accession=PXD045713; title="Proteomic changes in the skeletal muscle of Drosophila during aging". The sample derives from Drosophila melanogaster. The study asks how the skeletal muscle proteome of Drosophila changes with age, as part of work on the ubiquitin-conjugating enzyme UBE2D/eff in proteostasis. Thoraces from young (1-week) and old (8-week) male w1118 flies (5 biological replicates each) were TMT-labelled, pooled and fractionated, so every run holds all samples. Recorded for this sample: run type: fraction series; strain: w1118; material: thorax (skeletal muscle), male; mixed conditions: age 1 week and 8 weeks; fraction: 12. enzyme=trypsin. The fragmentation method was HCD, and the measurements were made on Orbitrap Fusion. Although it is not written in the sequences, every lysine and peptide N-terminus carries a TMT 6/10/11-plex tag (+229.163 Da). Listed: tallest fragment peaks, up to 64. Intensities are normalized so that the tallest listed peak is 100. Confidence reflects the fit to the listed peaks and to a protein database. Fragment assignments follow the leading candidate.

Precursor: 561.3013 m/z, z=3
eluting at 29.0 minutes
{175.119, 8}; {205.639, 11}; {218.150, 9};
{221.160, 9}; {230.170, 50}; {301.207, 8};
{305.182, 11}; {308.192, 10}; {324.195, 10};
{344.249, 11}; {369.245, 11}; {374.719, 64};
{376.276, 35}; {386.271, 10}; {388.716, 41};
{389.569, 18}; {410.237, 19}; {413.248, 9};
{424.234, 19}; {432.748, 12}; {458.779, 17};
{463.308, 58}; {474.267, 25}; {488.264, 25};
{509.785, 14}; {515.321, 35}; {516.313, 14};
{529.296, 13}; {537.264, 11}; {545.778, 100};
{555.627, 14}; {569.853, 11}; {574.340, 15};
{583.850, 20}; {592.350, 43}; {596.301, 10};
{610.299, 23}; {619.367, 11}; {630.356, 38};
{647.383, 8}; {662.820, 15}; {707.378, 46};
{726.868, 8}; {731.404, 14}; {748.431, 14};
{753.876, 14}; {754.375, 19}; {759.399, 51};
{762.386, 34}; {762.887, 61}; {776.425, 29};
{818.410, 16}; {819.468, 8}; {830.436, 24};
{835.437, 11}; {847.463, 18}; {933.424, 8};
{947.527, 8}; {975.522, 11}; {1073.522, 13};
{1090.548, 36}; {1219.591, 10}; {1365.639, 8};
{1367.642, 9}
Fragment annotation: 545.778 is b7^2+; 463.308 is y2; 759.399 is b4-NH3; 230.170 is tag ion; 707.378 is y4; 592.350 is y3; 388.716 is b4^2+; 630.356 is b3-NH3; 1090.548 is b7; 376.276 is y1; 776.425 is b4; 488.264 is b6^2+; 830.436 is b5-NH3; 610.299 is b8^2+; 424.234 is b5^2+; 847.463 is b5; 818.410 is y5-NH3; 574.340 is y3-H2O; 748.431 is a4; 516.313 is b2-NH3; 555.627 is p-NH3^3+; 1073.522 is b7-NH3; 975.522 is b6; 835.437 is y5; 537.264 is b7-NH3^2+; 386.271 is b1; 324.195 is b3^2+; 1219.591 is b8; 647.383 is b3; 947.527 is a6; 819.468 is a5
Leading candidate: RFNEAQDESK (confidence 99%)
Formula: C66[13C]8H118N18[15N]2O24
Error: -1.0 ppm
Explained intensity: 59%
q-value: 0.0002
Organism: Drosophila melanogaster
Neutral mass: 1680.882 Da
Residues the ladder does not order: F2-N3